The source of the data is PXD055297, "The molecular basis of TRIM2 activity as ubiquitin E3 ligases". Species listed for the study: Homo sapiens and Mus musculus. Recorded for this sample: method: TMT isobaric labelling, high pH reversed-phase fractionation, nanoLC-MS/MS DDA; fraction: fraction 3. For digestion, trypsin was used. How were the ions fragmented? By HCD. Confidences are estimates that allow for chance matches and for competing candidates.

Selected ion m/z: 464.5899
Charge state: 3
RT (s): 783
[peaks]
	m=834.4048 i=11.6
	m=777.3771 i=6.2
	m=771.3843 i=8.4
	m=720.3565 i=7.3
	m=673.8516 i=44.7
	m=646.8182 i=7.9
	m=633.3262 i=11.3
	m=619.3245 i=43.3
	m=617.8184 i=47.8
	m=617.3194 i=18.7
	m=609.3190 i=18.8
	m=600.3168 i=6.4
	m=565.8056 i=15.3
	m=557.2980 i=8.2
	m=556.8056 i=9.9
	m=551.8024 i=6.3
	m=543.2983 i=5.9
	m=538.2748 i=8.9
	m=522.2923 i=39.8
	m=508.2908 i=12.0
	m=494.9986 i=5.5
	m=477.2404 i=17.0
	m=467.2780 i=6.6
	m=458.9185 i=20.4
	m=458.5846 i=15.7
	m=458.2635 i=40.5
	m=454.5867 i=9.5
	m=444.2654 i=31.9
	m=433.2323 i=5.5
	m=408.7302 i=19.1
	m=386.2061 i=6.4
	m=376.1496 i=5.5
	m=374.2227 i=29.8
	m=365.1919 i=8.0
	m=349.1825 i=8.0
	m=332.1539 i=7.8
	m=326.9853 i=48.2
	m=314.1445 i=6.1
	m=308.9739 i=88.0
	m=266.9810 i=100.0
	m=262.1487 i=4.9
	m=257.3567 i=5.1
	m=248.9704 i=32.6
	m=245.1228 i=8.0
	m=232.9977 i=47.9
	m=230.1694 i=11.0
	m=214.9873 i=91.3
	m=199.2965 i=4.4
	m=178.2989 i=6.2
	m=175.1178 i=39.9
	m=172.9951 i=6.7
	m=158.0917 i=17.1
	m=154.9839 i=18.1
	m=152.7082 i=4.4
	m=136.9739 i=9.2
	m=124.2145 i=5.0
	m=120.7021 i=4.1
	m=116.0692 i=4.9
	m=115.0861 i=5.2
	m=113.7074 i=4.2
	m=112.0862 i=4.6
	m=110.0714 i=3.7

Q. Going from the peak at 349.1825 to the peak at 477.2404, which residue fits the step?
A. The separation is 128.0579, consistent with glutamine (Q) at residue mass 128.0586.

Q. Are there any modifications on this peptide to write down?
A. Yes. To be listed: a TMT 6/10/11-plex tag on the N-terminus and dimethylation on R3.

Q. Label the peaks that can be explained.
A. 175.12 y1 +R; 262.15 y2 +S; 349.18 y3 +S; 477.24 y4 +Q; 633.33 y6 +GV; 720.36 y7 +S; 777.38 y8 +G; 834.40 y9 +G; 538.27 y11 2+ +GR[+28.0313]; 374.22 b2 +[+229.1629]-SG; 408.73 b7 2+; 458.26 b8 2+ +V; 522.29 b9 2+ +Q; 565.81 b10 2+ +S; 609.32 b11 2+ +S; 158.09 y1-NH3; 245.12 y2-NH3; 332.15 y3-NH3; 556.81 b10-H2O 2+; 557.30 b10-NH3 2+; 600.32 b11-H2O 2+; 458.58 prec-H2O 3+; 458.92 prec-NH3 3+; 112.09 imm. R-NH3; 230.17 cleaved tag

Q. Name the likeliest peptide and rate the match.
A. [+229.1629]-SGR[+28.0313]GGSGVQSSR, probability 90%